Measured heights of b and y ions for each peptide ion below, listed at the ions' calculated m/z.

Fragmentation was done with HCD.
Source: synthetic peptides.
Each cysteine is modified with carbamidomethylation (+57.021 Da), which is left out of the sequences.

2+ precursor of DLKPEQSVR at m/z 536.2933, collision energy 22
<pre>
1) Ion at 175.119, int. 3 y1
2) Ion at 229.118, int. 2 b2
3) Ion at 357.213, int. 8 b3
4) Ion at 358.190, int. 2 y6++
5) Ion at 422.238, int. 45 y7++
6) Ion at 478.780, int. 55 y8++
7) Ion at 489.278, int. 3 y4
8) Ion at 583.309, int. 2 b5
9) Ion at 618.321, int. 1 y5
10) Ion at 715.373, int. 100 y6
11) Ion at 843.468, int. 4 y7
</pre>

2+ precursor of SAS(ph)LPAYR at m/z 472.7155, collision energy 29
<pre>
1) Ion at 159.076, int. 11 b2
2) Ion at 175.119, int. 12 y1
3) Ion at 253.640, int. 20 y4++
4) Ion at 326.075, int. 4 b3
5) Ion at 338.182, int. 10 y2
6) Ion at 409.219, int. 4 y3
7) Ion at 506.272, int. 100 y4
8) Ion at 619.356, int. 8 y5
9) Ion at 786.355, int. 4 y6
</pre>

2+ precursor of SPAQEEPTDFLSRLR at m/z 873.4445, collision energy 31
<pre>
1) Ion at 175.119, int. 44 y1
2) Ion at 185.092, int. 18 b2
3) Ion at 256.129, int. 25 b3
4) Ion at 288.203, int. 12 y2
5) Ion at 384.188, int. 19 b4
6) Ion at 513.230, int. 24 b5
7) Ion at 531.336, int. 5 y4
8) Ion at 552.812, int. 34 y9++
9) Ion at 617.333, int. 36 y10++
10) Ion at 642.273, int. 51 b6
11) Ion at 644.420, int. 4 y5
12) Ion at 745.884, int. 19 y12++
13) Ion at 781.402, int. 44 y13++
14) Ion at 791.489, int. 100 y6
15) Ion at 829.928, int. 16 y14++
16) Ion at 955.400, int. 34 b9
17) Ion at 1104.616, int. 47 y9
18) Ion at 1362.701, int. 5 y11
</pre>

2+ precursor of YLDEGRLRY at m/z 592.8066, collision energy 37
<pre>
1) Ion at 182.081, int. 2 y1
2) Ion at 277.155, int. 6 b2
3) Ion at 332.698, int. 12 y5++
4) Ion at 338.182, int. 3 y2
5) Ion at 392.182, int. 4 b3
6) Ion at 397.219, int. 33 y6++
7) Ion at 451.266, int. 4 y3
8) Ion at 454.733, int. 4 y7++
9) Ion at 502.270, int. 5 b8++
10) Ion at 511.275, int. 100 y8++
11) Ion at 734.347, int. 2 b6
12) Ion at 908.458, int. 2 y7
</pre>

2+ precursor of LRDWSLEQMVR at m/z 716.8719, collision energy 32
<pre>
1) Ion at 175.119, int. 100 y1
2) Ion at 270.192, int. 31 b2
3) Ion at 385.219, int. 45 b3
4) Ion at 405.228, int. 14 y3
5) Ion at 533.286, int. 38 y4
6) Ion at 658.331, int. 14 b5
7) Ion at 660.330, int. 17 y10++
8) Ion at 662.329, int. 14 y5
9) Ion at 775.413, int. 21 y6
10) Ion at 862.445, int. 41 y7
11) Ion at 900.457, int. 41 b7
12) Ion at 1028.516, int. 34 b8
13) Ion at 1048.524, int. 62 y8
14) Ion at 1159.556, int. 31 b9
15) Ion at 1163.551, int. 79 y9
16) Ion at 1258.625, int. 24 b10
</pre>

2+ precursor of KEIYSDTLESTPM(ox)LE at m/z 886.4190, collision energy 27
<pre>
1) Ion at 148.060, int. 4 y1
2) Ion at 261.145, int. 10 y2
3) Ion at 371.229, int. 6 b3
4) Ion at 408.180, int. 6 y3
5) Ion at 505.233, int. 100 y4
6) Ion at 534.292, int. 6 b4
7) Ion at 606.280, int. 7 y5
8) Ion at 693.312, int. 4 y6
9) Ion at 736.351, int. 3 b6
10) Ion at 756.350, int. 5 b13++
11) Ion at 822.355, int. 5 y7
12) Ion at 837.399, int. 5 b7
13) Ion at 950.483, int. 11 b8
14) Ion at 1079.526, int. 22 b9
15) Ion at 1166.558, int. 5 b10
16) Ion at 1267.605, int. 22 b11
</pre>

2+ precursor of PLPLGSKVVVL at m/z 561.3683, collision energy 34
<pre>
1) Ion at 132.102, int. 23 y1
2) Ion at 211.144, int. 100 b2
3) Ion at 231.170, int. 29 y2
4) Ion at 308.197, int. 7 b3
5) Ion at 330.239, int. 2 y3
6) Ion at 396.753, int. 3 b8++
7) Ion at 421.281, int. 3 b4
8) Ion at 446.287, int. 2 b9++
9) Ion at 456.300, int. 86 y9++
10) Ion at 478.302, int. 2 b5
11) Ion at 512.842, int. 4 y10++
12) Ion at 557.402, int. 4 y5
13) Ion at 644.434, int. 3 y6
14) Ion at 693.429, int. 4 b7
15) Ion at 701.456, int. 34 y7
16) Ion at 792.498, int. 7 b8
17) Ion at 814.540, int. 17 y8
18) Ion at 891.566, int. 9 b9
19) Ion at 911.592, int. 57 y9
20) Ion at 990.635, int. 2 b10
21) Ion at 1024.677, int. 2 y10
</pre>

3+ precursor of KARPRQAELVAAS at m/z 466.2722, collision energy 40
<pre>
1) Ion at 106.050, int. 46 y1
2) Ion at 177.087, int. 16 y2
3) Ion at 200.139, int. 4 b2
4) Ion at 305.201, int. 2 b5++
5) Ion at 356.240, int. 6 b3
6) Ion at 369.230, int. 2 b6++
7) Ion at 404.749, int. 3 b7++
8) Ion at 469.270, int. 93 b8++
9) Ion at 525.812, int. 95 b9++
10) Ion at 575.346, int. 100 b10++
11) Ion at 610.865, int. 81 b11++
12) Ion at 646.383, int. 13 b12++
13) Ion at 1050.617, int. 2 b9
</pre>

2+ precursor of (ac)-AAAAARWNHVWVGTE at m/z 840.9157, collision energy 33
<pre>
1) Ion at 148.060, int. 5 y1
2) Ion at 185.092, int. 8 b2
3) Ion at 249.108, int. 4 y2
4) Ion at 256.129, int. 9 b3
5) Ion at 306.130, int. 4 y3
6) Ion at 327.166, int. 5 b4
7) Ion at 398.203, int. 1 b5
8) Ion at 405.198, int. 4 y4
9) Ion at 496.246, int. 100 b9++
10) Ion at 545.781, int. 50 b10++
11) Ion at 554.305, int. 5 b6
12) Ion at 591.277, int. 5 y5
13) Ion at 638.820, int. 17 b11++
14) Ion at 688.355, int. 19 b12++
15) Ion at 716.865, int. 7 b13++
16) Ion at 740.384, int. 3 b7
17) Ion at 767.389, int. 1 b14++
18) Ion at 827.405, int. 1 y7
19) Ion at 854.427, int. 34 b8
20) Ion at 991.486, int. 22 b9
21) Ion at 1090.554, int. 20 b10
22) Ion at 1276.633, int. 3 b11
23) Ion at 1354.665, int. 1 y11
</pre>

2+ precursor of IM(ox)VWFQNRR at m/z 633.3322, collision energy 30
<pre>
1) Ion at 175.119, int. 100 y1
2) Ion at 261.127, int. 38 b2
3) Ion at 360.195, int. 25 b3
4) Ion at 453.738, int. 12 y6++
5) Ion at 503.272, int. 25 y7++
6) Ion at 906.469, int. 12 y6
7) Ion at 1091.546, int. 25 b8
</pre>